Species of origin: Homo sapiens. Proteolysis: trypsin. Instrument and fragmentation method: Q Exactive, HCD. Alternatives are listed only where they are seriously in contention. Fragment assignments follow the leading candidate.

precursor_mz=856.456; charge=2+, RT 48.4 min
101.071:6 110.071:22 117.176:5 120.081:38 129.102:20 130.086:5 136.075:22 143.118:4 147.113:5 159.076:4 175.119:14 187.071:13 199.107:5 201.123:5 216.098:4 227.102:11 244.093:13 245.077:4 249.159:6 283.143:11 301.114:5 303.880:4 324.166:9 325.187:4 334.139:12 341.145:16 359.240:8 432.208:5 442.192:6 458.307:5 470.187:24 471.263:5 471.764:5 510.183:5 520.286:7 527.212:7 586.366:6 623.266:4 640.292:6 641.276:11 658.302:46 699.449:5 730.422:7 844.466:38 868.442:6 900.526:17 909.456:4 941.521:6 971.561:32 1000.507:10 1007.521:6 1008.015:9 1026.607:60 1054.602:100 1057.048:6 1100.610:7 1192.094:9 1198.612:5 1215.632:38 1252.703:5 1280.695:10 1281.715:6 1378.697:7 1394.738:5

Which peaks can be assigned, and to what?
432.208 is y4, 658.302 is y6 +PE, 868.442 is y8 +PL, 520.286 is b4, 730.422 is b6 +PL, 844.466 is b7 +N, 941.521 is b8 +P, 471.263 is b8²⁺, 1054.602 is b9 +L, 1280.695 is b11 +PE, 1394.738 is b12 +N, 640.292 is y6-H2O, 641.276 is y6-NH3, 249.159 is a2, 1026.607 is a9, 1252.703 is a11, 301.114 is NEG internal, 325.187 is PLN internal, 341.145 is PEN internal, 470.187 is PENE internal, 527.212 is PENEG internal, 136.075 is imm. Y, 471.764 is b8²⁺ M+1

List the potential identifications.
YLSRPLNPLPENEGI
Reliability: confident

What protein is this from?
Isoform B of Nucleoporin SEH1 (SEH1L, Q96EE3-1), residues 407 to 421.

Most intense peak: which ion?
What appears at m/z 1054.602 is b9, namely the first 9 residues (YLSRPLNPL), charge 1+.

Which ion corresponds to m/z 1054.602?
m/z 1054.602 is identified as b9, representing the first 9 residues (YLSRPLNPL), charge 1+.